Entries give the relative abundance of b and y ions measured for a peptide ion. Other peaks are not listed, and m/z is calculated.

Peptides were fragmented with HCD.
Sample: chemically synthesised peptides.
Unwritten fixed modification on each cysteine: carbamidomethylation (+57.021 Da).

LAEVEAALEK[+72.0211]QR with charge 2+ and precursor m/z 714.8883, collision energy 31
175.119 52 = y(1),
185.128 96 = b(2),
303.178 24 = y(2),
314.171 83 = b(3),
408.732 1 = y(6)++,
413.239 31 = b(4),
503.294 31 = y(3),
508.772 2 = y(8)++,
542.282 6 = b(5),
613.319 13 = b(6),
632.336 54 = y(4),
684.356 7 = b(7),
745.420 44 = y(5),
816.457 74 = y(6),
887.495 87 = y(7),
1016.537 100 = y(8),
1115.605 37 = y(9),
1244.648 23 = y(10),
1315.685 3 = y(11)

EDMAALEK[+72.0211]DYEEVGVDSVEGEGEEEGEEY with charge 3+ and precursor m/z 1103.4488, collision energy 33
182.081 100 = y(1),
245.077 43 = b(2),
311.124 30 = y(2),
376.117 17 = b(3),
447.154 26 = b(4),
518.192 60 = b(5),
631.276 55 = b(6),
760.318 18 = b(7),
960.434 40 = b(8),
1075.461 34 = b(9),
1127.401 12 = y(10),
1238.525 15 = b(10),
1367.567 18 = b(11),
1496.610 30 = b(12)

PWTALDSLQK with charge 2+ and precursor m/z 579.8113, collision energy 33
147.113 14 = y(1),
275.171 21 = y(2),
284.139 65 = b(2),
385.187 13 = b(3),
388.255 11 = y(3),
456.224 8 = b(4),
475.287 31 = y(4),
590.314 18 = y(5),
684.335 6 = b(6),
703.398 21 = y(6),
771.367 4 = b(7),
774.436 35 = y(7),
875.483 100 = y(8),
884.451 3 = b(8),
1012.510 8 = b(9),
1061.563 39 = y(9)

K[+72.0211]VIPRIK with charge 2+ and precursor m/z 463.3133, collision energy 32
147.113 13 = y(1),
260.197 1 = y(2),
300.192 7 = b(2),
333.719 1 = b(5)++,
363.255 13 = y(6)++,
413.276 6 = b(3),
510.329 1 = b(4),
513.351 6 = y(4),
626.435 30 = y(5),
666.430 1 = b(5),
725.503 100 = y(6),
779.514 5 = b(6)

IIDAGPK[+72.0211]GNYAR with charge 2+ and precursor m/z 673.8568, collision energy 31
175.119 100 = y(1),
227.175 12 = b(2),
246.156 9 = y(2),
342.202 20 = b(3),
409.219 5 = y(3),
412.729 1 = b(8)++,
413.239 8 = b(4),
439.230 14 = y(7)++,
467.741 15 = y(8)++,
470.261 9 = b(5),
503.259 4 = y(9)++,
523.262 4 = y(4),
560.773 1 = y(10)++,
567.314 2 = b(6),
580.284 21 = y(5),
767.430 2 = b(7),
780.400 2 = y(6),
877.453 30 = y(7),
934.474 39 = y(8),
1005.511 21 = y(9),
1120.538 64 = y(10),
1233.622 1 = y(11)

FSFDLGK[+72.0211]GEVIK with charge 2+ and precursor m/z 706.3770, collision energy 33
147.113 22 = y(1),
235.108 52 = b(2),
260.197 15 = y(2),
359.265 12 = y(3),
373.226 1 = y(6)++,
382.176 2 = b(3),
401.737 1 = y(7)++,
458.279 5 = y(8)++,
488.308 6 = y(4),
497.203 18 = b(4),
545.329 37 = y(5),
589.327 1 = y(10)++,
610.287 2 = b(5),
633.324 3 = b(11)++,
667.309 1 = b(6),
745.445 17 = y(6),
802.467 100 = y(7),
915.551 46 = y(8),
1030.578 56 = y(9),
1053.489 1 = b(9),
1177.646 30 = y(10),
1264.678 20 = y(11)

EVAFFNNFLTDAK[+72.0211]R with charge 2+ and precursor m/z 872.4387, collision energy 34
175.119 100 = y(1),
229.118 28 = b(2),
300.155 11 = b(3),
446.272 23 = y(3),
561.299 10 = y(4),
662.347 29 = y(5),
775.431 22 = y(6),
785.383 12 = b(13)++,
922.499 14 = y(7),
1150.585 32 = y(9),
1297.654 23 = y(10)

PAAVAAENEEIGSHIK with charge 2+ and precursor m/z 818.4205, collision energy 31
147.113 4 = y(1),
169.097 51 = b(2),
240.134 100 = b(3),
260.197 6 = y(2),
339.203 35 = b(4),
397.256 11 = y(3),
410.240 19 = b(5),
481.277 10 = b(6),
484.288 4 = y(4),
513.764 1 = y(9)++,
541.309 22 = y(5),
578.286 2 = y(10)++,
610.320 6 = b(7),
649.323 4 = y(12)++,
654.393 9 = y(6),
688.826 1 = b(14)++,
698.857 2 = y(13)++,
724.362 3 = b(8),
734.376 5 = y(14)++,
769.894 2 = y(15)++,
783.436 11 = y(7),
853.405 1 = b(9),
912.479 8 = y(8),
982.448 2 = b(10),
1026.521 16 = y(9),
1095.532 2 = b(11),
1152.553 3 = b(12),
1155.564 18 = y(10),
1226.601 26 = y(11),
1239.585 1 = b(13),
1297.638 39 = y(12),
1376.644 1 = b(14),
1396.707 11 = y(13),
1467.744 7 = y(14),
1538.781 2 = y(15)

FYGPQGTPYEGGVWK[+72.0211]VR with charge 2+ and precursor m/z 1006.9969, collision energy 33
175.119 8 = y(1),
274.187 3 = y(2),
311.139 3 = b(2),
368.160 2 = b(3),
474.303 4 = y(3),
631.830 1 = y(10)++,
650.293 1 = b(6),
660.383 7 = y(4),
751.341 1 = b(7),
816.473 3 = y(6),
823.420 4 = y(14)++,
851.931 1 = y(15)++,
873.494 18 = y(7),
1002.537 9 = y(8),
1165.600 7 = y(9),
1262.653 100 = y(10),
1363.700 9 = y(11),
1420.722 21 = y(12),
1548.781 3 = y(13),
1645.833 1 = y(14),
1702.855 3 = y(15)

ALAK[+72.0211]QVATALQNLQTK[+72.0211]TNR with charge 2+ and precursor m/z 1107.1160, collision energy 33
175.119 95 = y(1),
185.128 26 = b(2),
256.166 10 = b(3),
289.162 7 = y(2),
390.210 25 = y(3),
456.282 30 = b(4),
584.340 27 = b(5),
590.326 20 = y(4),
641.362 8 = b(12)++,
683.409 16 = b(6),
691.373 28 = y(5),
754.446 7 = b(7),
819.432 30 = y(6),
932.516 16 = y(7),
1046.559 51 = y(8),
1174.617 58 = y(9),
1287.702 65 = y(10),
1358.739 53 = y(11),
1459.786 75 = y(12),
1530.823 100 = y(13),
1629.892 42 = y(14),
1757.950 24 = y(15)

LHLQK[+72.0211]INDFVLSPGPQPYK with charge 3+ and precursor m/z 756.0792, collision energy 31
147.113 20 = y(1),
251.150 12 = b(2),
310.176 3 = y(2),
364.234 7 = b(3),
393.711 24 = y(7)++,
403.250 7 = b(6)++,
407.229 25 = y(3),
437.227 8 = y(8)++,
460.272 6 = b(7)++,
492.293 11 = b(4),
517.785 8 = b(8)++,
535.287 2 = y(4),
543.303 2 = y(10)++,
591.319 2 = b(9)++,
616.837 1 = y(11)++,
632.340 4 = y(5),
640.854 1 = b(10)++,
689.362 16 = y(6),
692.409 20 = b(5),
697.396 5 = b(11)++,
786.414 100 = y(7),
805.493 20 = b(6),
873.446 40 = y(8),
919.536 5 = b(7),
930.504 2 = b(16)++,
986.531 35 = y(9),
1034.563 37 = b(8),
1085.599 11 = y(10),
1181.631 23 = b(9),
1232.667 2 = y(11),
1280.700 9 = b(10),
1393.784 6 = b(11),
1461.737 2 = y(13),
1480.816 1 = b(12)

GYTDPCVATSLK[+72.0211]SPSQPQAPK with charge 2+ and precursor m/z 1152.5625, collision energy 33
147.113 19 = y(1),
221.092 21 = b(2),
244.166 36 = y(2),
315.203 17 = y(3),
540.314 100 = y(5),
852.457 57 = y(8),
939.489 46 = y(9),
1139.605 24 = y(10),
1339.722 20 = y(12),
1440.769 23 = y(13),
1511.806 37 = y(14)

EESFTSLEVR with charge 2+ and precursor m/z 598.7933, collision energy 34
175.119 49 = y(1),
259.092 16 = b(2),
274.187 34 = y(2),
403.230 23 = y(3),
516.314 17 = y(4),
603.346 58 = y(5),
704.394 100 = y(6),
851.462 22 = y(7),
938.494 67 = y(8)

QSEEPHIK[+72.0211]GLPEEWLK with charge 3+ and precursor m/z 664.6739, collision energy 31
147.113 38 = y(1),
216.098 7 = b(2),
260.197 26 = y(2),
345.140 3 = b(3),
354.651 1 = b(6)++,
401.211 52 = y(6)++,
446.276 20 = y(3),
457.753 1 = y(7)++,
575.319 17 = y(4),
586.322 1 = y(9)++,
642.864 9 = y(10)++,
704.361 9 = y(5),
708.295 1 = b(6),
709.352 1 = b(12)++,
711.393 17 = y(11)++,
759.919 54 = y(12)++,
801.414 100 = y(6),
821.379 11 = b(7),
824.441 7 = y(13)++,
866.912 1 = b(14)++,
888.962 10 = y(14)++,
914.498 3 = y(7),
932.478 21 = y(15)++,
971.520 32 = y(8),
1078.516 1 = b(9),
1171.636 19 = y(9),
1191.600 1 = b(10),
1284.720 14 = y(10),
1421.779 1 = y(11),
1518.832 1 = y(12),
1546.738 1 = b(13)